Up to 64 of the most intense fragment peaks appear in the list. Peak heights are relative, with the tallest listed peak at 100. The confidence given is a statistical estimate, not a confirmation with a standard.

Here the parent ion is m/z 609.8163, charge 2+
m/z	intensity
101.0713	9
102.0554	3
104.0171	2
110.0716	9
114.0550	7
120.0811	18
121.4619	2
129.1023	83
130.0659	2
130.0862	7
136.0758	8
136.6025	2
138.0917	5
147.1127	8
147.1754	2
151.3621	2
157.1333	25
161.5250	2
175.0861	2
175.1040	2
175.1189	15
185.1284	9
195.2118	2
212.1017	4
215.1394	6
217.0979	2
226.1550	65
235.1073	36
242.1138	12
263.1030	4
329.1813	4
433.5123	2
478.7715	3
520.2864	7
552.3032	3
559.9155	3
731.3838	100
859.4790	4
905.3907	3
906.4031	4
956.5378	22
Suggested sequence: DFPKPNPFTR
ID confidence: high, 99%
Modifications: none
Formula: C57H83N15O15
Calculated monoisotopic mass: 1217.6193 Da
Share of listed intensity explained: 55%
Backbone bonds with an ion: 6 of 9
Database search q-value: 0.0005
Taxon: Bacillus subtilis
Measured neutral mass: 1217.618 Da
Fragment matches: 175.1189 y1+ | 520.2864 y4+ | 731.3838 y6+ | 859.4790 y7+ | 956.5378 y8+ | 478.7715 y8++ | 552.3032 y9++ | 263.1030 b2+ | 235.1073 a2+ | 212.1017 int PN | 226.1550 int PK | 120.0811 immonium F

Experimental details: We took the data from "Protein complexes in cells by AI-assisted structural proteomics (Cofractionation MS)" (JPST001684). Origin (species): Bacillus subtilis subsp. subtilis str. 168. The enzyme used for digestion was trypsin. Instrument = Q Exactive.